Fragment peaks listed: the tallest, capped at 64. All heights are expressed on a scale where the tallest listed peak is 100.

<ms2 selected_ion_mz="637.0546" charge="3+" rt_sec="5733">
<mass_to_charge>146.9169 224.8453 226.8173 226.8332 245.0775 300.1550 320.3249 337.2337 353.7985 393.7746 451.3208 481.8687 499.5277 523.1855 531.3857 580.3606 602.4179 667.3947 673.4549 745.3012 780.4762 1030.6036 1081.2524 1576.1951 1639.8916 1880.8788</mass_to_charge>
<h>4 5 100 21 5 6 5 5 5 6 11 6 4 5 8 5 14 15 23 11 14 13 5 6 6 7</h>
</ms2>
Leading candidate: (+304.21)-LLAALDEVISEK(+304.21) (99%)
Bonds covered: 8 of 11
Precursor neutral mass: 1908.142 Da
Ion assignments:
m/z 451.3208: y1
m/z 580.3606: y2
m/z 667.3947: y3
m/z 780.4762: y4
m/z 531.3857: b2
m/z 602.4179: b3
m/z 673.4549: b4
m/z 1030.6036: b7
m/z 300.1550: int ALD

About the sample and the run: Cleaved with trypsin. Data were collected on Orbitrap Fusion Lumos.